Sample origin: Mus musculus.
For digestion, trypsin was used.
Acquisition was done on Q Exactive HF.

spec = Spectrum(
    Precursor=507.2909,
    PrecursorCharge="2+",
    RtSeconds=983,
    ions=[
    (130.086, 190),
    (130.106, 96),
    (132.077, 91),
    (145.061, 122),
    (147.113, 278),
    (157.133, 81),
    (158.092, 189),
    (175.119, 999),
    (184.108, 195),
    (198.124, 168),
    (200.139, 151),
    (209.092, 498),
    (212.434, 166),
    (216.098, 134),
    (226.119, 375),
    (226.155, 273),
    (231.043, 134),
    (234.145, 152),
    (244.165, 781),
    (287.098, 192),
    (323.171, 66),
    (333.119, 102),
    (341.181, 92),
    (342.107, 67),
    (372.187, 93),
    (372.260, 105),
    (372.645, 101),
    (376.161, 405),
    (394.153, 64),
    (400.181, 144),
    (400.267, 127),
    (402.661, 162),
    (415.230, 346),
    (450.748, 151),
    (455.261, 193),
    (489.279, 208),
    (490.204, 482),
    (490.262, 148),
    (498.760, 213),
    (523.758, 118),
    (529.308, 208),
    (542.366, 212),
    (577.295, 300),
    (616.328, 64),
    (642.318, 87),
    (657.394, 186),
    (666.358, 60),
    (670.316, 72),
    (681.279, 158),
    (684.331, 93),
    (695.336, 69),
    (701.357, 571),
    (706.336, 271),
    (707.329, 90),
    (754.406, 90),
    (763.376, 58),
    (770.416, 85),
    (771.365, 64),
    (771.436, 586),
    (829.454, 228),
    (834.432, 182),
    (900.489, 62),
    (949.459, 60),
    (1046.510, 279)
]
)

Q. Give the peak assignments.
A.
147.113	y1+ +K
244.165	y2+ +P
372.260	y3+ +K
542.366	y5+ +GL
657.394	y6+ +D
771.436	y7+ +N
642.318	b6+
770.416	b7+ +K
130.086	y1-NH3+
226.155	y2-H2O+
754.406	y7-NH3+
226.119	b2-NH3+
287.098	int(NDG)
400.181	int(NDGL)

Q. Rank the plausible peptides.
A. NKNDGLKPK [confident, 99%]
Probably mixed in: KSGAQPDKESTVDR, charge 3, m/z 506.59; its peaks: y1+ 175.119, y4+ 490.262, y5+ 577.295, b7+ 684.331, y6+ 706.336, y7+ 834.432, y8+ 949.459, y9+ 1046.510